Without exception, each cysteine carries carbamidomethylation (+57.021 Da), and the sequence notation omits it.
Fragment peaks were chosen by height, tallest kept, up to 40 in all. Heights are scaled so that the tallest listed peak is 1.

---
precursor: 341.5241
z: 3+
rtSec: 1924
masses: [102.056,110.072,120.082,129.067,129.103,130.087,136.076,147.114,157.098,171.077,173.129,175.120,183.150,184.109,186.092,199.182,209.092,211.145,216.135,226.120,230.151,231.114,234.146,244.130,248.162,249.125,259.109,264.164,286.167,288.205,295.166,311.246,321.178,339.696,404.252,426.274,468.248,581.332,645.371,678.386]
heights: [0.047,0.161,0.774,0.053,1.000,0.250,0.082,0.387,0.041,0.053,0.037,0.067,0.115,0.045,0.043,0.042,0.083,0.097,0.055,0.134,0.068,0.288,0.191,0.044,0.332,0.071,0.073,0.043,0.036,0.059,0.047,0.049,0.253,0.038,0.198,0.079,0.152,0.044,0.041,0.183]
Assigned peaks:
  120.08 immonium F
  129.10 y_1-H2O
  130.09 y_1-NH3
  147.11 y_1
  216.14 y_2-H2O
  234.15 y_2
  321.18 y_3
  339.70 y_6++
  468.25 y_4
  581.33 y_5
  678.39 y_6
Proposed sequence: TDKPLFSSK 0.99
Modified residues: none
Chemical formula: C46H75N11O15
Monoisotopic mass: 1021.5444 Da
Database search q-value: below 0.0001

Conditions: Species sampled: Candida albicans. Protein cleavage by trypsin. Acquired on LTQ Orbitrap Elite with HCD.